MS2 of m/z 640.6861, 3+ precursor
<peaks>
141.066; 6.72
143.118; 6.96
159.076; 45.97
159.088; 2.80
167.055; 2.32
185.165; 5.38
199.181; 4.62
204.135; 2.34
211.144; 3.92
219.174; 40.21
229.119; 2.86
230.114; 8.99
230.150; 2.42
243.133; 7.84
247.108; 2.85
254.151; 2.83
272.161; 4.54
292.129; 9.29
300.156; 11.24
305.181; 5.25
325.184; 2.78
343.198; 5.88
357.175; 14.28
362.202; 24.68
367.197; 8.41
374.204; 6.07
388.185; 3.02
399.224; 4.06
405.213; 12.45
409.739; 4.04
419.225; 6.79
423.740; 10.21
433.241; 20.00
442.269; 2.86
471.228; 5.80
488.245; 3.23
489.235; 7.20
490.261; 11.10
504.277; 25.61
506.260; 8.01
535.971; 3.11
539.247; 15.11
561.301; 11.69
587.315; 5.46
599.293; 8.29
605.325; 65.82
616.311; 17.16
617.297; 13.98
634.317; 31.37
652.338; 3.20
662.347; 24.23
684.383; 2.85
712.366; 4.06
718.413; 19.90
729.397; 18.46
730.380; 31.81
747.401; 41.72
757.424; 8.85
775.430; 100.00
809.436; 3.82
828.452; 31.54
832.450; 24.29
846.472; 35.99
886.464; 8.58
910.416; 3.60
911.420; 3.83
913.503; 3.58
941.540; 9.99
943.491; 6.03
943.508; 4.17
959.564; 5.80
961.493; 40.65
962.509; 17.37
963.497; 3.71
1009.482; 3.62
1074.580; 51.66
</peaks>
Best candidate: YAAVAASVLLASNLTAQEK
ID confidence: low
Other candidates: YAAVAASLVLASNLTAQEK - very low
Fragment ions for the leading candidate:
y(9): 961.493
y(10): 1074.580
b(4): 405.213
b(7): 634.317
b(9): 846.472
b(10): 959.564
y(9)-H2O: 943.491
b(7)-H2O: 616.311
b(9)-H2O: 828.452
b(10)-H2O: 941.540
internal-AAS: 230.114
internal-LAS-H2O: 254.151
internal-LAS: 272.161

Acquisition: The sample was sourced from Flavobacterium johnsoniae. Conditions of this sample: strain: CJ1827 (streptomycin-resistant derivative of ATCC 17061); material: cell lysate; medium: Casitone Yeast Extract (CYE); extract: anti-GFP co-immunoprecipitation after DSSO cross-linking. Cleavage enzyme: trypsin. These spectra were measured on Q Exactive Plus. Peaks come from MaxQuant's processed lists, in which most multiply charged fragments are given as 1+.